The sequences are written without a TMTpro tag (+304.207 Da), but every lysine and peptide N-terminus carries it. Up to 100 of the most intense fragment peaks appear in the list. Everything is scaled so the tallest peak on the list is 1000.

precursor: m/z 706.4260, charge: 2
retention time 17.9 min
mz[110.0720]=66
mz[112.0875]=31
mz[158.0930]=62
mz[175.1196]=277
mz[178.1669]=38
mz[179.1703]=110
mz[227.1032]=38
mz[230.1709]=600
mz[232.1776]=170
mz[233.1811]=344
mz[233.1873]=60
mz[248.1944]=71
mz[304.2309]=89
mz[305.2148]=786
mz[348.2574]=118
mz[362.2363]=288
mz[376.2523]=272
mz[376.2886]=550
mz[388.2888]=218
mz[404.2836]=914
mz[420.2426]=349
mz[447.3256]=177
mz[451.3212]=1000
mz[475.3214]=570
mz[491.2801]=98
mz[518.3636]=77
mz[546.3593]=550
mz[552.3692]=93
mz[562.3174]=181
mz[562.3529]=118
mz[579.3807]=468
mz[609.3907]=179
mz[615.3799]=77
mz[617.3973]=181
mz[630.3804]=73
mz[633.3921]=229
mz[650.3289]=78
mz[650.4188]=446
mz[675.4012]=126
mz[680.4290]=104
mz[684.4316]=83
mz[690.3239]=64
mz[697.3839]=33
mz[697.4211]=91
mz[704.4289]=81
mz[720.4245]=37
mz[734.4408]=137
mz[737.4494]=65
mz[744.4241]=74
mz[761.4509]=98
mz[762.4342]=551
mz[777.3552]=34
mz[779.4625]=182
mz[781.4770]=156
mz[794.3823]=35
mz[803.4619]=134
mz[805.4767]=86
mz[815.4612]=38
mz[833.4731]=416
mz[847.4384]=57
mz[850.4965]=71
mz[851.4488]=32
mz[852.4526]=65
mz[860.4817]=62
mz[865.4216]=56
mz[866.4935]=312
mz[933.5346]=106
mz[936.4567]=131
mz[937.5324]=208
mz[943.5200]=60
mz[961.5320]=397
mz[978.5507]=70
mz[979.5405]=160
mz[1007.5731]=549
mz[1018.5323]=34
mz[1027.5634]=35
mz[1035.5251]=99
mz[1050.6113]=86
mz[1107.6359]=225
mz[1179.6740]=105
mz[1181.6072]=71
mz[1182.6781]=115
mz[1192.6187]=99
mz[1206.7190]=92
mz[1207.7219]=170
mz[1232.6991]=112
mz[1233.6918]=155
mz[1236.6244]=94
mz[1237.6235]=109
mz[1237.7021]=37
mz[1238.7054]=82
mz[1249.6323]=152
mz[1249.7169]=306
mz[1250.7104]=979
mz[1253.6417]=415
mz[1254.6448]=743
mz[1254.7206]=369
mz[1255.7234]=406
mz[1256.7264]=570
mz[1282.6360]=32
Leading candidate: GLASEAQK
Assignment confidence: 99%
PTMs: only the fixed ones; Formula: C49[13C]14H108N12[15N]4O19; Calculated monoisotopic mass: 1410.8328 Da; Mass error: +3.3 ppm; Share of listed intensity explained: 37%; Backbone bonds with an ion: 7 of 7; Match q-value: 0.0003; From protein: Muscular LMNA-interacting protein (Mlip, Q5FW52); Location: 302-309; Precursor neutral mass: 1410.837 Da; Residues the ladder does not order: none
Ions assigned: intact tag 305.2148; b1 362.2363; a2 447.3256; y1 451.3212; b2 475.3214; a3 518.3636; b3 546.3593; y2-NH3 562.3529; y2 579.3807; b4-H2O 615.3799; b4 633.3921; y3 650.4188; precursor-H2O++ 697.4211; a5 734.4408; b5-H2O 744.4241; y4-H2O 761.4509; b5 762.4342; y4 779.4625; a6 805.4767; b6-H2O 815.4612; b6 833.4731; y5 866.4935; a7 933.5346; y6 937.5324; b7-H2O 943.5200; b7 961.5320; y7 1050.6113
Likely co-fragmented peptide: VPETTQK [z=2] - b3 630.3804; y3 680.4290; y4 781.4770; y6 1007.5731

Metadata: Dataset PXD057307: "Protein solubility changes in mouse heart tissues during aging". Derived from Mus musculus. Recorded for this sample: material: heart tissue; fraction: 31. The digestion used trypsin. Acquisition: HCD on Q Exactive HF.